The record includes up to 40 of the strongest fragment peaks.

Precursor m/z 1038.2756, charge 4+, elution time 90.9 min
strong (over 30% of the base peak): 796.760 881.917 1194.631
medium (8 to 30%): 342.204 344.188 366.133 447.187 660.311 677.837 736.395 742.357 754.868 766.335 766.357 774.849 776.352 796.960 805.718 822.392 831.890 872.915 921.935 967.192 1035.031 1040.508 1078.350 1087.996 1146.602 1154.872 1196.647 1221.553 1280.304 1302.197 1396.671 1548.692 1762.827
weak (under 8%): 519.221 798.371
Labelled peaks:
1194.631 y20++
796.760 y20+++
366.133 b3 +DYS
1221.553 b10
1548.692 b13 +PTE
774.849 b13++
1762.827 b15 +LT
881.917 b15++
447.187 b4-H2O
822.392 b14-H2O++
872.915 b15-H2O++
Leading candidate: DYSVVFHFPEPTELTPPLLQLIEVSFSYPNRPDFR
Assignment confidence: 60%
Close rivals: none
Precursor neutral mass: 4149.073 Da

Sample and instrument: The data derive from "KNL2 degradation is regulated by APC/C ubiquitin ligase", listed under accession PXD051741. Species: Arabidopsis thaliana. Recorded for this sample: extract: IgG bead affinity purification, in-gel tryptic digest. The protease here was trypsin. Instrument for these spectra: maXis.